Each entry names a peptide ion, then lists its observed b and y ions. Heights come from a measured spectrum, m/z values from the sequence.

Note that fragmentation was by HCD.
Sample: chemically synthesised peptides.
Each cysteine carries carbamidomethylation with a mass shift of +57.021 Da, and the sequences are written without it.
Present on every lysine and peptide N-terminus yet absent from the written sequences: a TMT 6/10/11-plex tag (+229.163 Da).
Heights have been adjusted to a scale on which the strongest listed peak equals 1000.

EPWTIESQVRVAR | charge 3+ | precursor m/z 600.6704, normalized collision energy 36
m/z 175.119 I 700 (y1+)
m/z 246.156 I 60 (y2+)
m/z 300.701 I 30 (y5++)
m/z 345.224 I 90 (y3+)
m/z 359.213 I 750 (b1+)
m/z 408.246 I 520 (y7++)
m/z 456.266 I 100 (b2+)
m/z 529.309 I 60 (y9++)
m/z 579.833 I 130 (y10++)
m/z 600.394 I 40 (y5+)
m/z 642.345 I 210 (b3+)
m/z 672.873 I 90 (y11++)
m/z 721.399 I 1000 (y12++)
m/z 728.393 I 100 (b10++)
m/z 743.393 I 520 (b4+)
m/z 777.927 I 110 (b11++)
m/z 813.446 I 140 (b12++)
m/z 815.485 I 140 (y7+)
m/z 856.477 I 130 (b5+)
m/z 944.527 I 50 (y8+)
m/z 985.519 I 170 (b6+)
m/z 1057.611 I 50 (y9+)

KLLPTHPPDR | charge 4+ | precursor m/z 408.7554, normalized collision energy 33
m/z 175.119 I 360 (y1+)
m/z 194.103 I 30 (y3++)
m/z 242.629 I 780 (y4++)
m/z 290.146 I 40 (y2+)
m/z 294.218 I 50 (b1++)
m/z 311.159 I 30 (y5++)
m/z 350.760 I 220 (b2++)
m/z 383.590 I 40 (b6+++)
m/z 387.199 I 760 (y3+)
m/z 407.302 I 1000 (b3++)
m/z 410.209 I 10 (y7++)
m/z 455.828 I 120 (b4++)
m/z 484.251 I 890 (y4+)
m/z 486.634 I 20 (b9+++)
m/z 506.352 I 940 (b5++)
m/z 574.881 I 70 (b6++)
m/z 587.428 I 40 (b1+)
m/z 621.310 I 30 (y5+)
m/z 700.512 I 50 (b2+)
m/z 722.358 I 10 (y6+)
m/z 813.596 I 90 (b3+)
m/z 819.411 I 30 (y7+)
m/z 1011.697 I 50 (b5+)

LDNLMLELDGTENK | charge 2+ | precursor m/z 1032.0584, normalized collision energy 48
m/z 343.254 I 310 (b1+)
m/z 376.276 I 220 (y1+)
m/z 458.281 I 1000 (b2+)
m/z 490.319 I 140 (y2+)
m/z 572.324 I 690 (b3+)
m/z 619.361 I 40 (y3+)
m/z 685.408 I 310 (b4+)
m/z 720.409 I 10 (y4+)
m/z 777.430 I 70 (y5+)
m/z 816.449 I 160 (b5+)
m/z 892.457 I 10 (y6+)
m/z 929.533 I 40 (b6+)
m/z 1058.575 I 20 (b7+)

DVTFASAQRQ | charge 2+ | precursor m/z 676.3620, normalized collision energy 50
m/z 147.076 I 200 (y1+)
m/z 303.178 I 100 (y2+)
m/z 345.197 I 1000 (b1+)
m/z 431.236 I 20 (y3+)
m/z 444.266 I 270 (b2+)
m/z 502.273 I 20 (y4+)
m/z 545.313 I 360 (b3+)
m/z 589.305 I 20 (y5+)
m/z 660.342 I 20 (y6+)
m/z 692.382 I 190 (b4+)
m/z 763.419 I 100 (b5+)
m/z 807.411 I 10 (y7+)
m/z 850.451 I 40 (b6+)
m/z 1007.527 I 20 (y9+)

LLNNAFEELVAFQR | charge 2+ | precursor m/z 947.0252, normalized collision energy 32
m/z 175.119 I 420 (y1+)
m/z 303.178 I 100 (y2+)
m/z 343.254 I 1000 (b1+)
m/z 450.246 I 130 (y3+)
m/z 456.338 I 570 (b2+)
m/z 521.283 I 280 (y4+)
m/z 570.381 I 310 (b3+)
m/z 620.352 I 140 (y5+)
m/z 684.424 I 290 (b4+)
m/z 733.436 I 320 (y6+)
m/z 755.461 I 380 (b5+)
m/z 862.478 I 260 (y7+)
m/z 902.530 I 240 (b6+)
m/z 991.521 I 190 (y8+)
m/z 1031.572 I 240 (b7+)
m/z 1138.589 I 290 (y9+)
m/z 1160.615 I 430 (b8+)
m/z 1209.626 I 250 (y10+)
m/z 1273.699 I 280 (b9+)
m/z 1323.669 I 200 (y11+)
m/z 1372.767 I 280 (b10+)
m/z 1437.712 I 470 (y12+)
m/z 1443.804 I 170 (b11+)
m/z 1550.796 I 480 (y13+)
m/z 1590.873 I 50 (b12+)
m/z 1718.932 I 90 (b13+)

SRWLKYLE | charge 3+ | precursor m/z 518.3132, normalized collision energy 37
m/z 148.060 I 543 (y1+)
m/z 237.155 I 1000 (b2++)
m/z 261.145 I 514 (y2+)
m/z 317.202 I 86 (b1+)
m/z 330.195 I 114 (b3++)
m/z 386.737 I 86 (b4++)
m/z 424.208 I 57 (y3+)
m/z 473.303 I 229 (b2+)
m/z 565.366 I 143 (b5++)
m/z 618.869 I 57 (y7++)
m/z 646.898 I 143 (b6++)
m/z 772.467 I 114 (b4+)
m/z 781.466 I 229 (y4+)
m/z 894.550 I 86 (y5+)
m/z 1080.629 I 114 (y6+)